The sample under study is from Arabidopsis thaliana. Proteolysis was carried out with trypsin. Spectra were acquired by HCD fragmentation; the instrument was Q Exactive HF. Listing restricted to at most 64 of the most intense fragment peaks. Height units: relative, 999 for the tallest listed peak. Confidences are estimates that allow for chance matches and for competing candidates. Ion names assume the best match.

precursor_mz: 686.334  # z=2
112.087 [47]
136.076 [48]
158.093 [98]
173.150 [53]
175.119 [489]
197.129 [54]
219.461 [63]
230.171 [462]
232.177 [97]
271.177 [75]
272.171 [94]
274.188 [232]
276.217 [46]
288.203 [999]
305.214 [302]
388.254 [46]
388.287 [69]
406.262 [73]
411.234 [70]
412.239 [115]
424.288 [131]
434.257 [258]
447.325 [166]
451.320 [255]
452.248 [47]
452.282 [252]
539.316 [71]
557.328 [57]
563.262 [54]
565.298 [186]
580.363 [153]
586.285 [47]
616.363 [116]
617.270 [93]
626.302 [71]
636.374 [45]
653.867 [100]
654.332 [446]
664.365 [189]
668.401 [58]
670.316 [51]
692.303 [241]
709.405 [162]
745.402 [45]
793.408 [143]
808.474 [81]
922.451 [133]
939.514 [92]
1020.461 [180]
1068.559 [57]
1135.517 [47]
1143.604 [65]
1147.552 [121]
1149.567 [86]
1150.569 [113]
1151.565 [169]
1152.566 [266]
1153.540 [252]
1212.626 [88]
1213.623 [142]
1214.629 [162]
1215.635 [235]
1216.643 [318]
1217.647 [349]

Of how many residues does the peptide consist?
8 residues in total.

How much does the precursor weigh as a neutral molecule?
(m/z − 1.00728) × 2 = 1370.653 Da.

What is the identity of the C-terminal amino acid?
Arginine (R).

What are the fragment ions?
175.119 → y1 +R
288.203 → y2 +L
563.262 → y4 +C(+57.02)D
692.303 → y5 +E
452.248 → b1 +(+304.21)-M(+15.99)
158.093 → y1-NH3
271.177 → y2-NH3
616.363 → b3-CH4SO
745.402 → b4-CH4SO
1020.461 → b6-CH4SO
654.332 → p-CH4SO²⁺
112.087 → imm R-NH3
305.214 → cleaved tag

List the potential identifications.
(+304.21)-M(+15.99)IDEC(+57.02)DLR - 0.99

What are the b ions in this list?
b1.

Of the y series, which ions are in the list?
y1, y2, y4 and y5.

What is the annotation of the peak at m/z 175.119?
At m/z 175.119: y1, corresponding to the last residue (R), charge 1+.

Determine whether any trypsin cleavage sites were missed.
Missed sites: 0.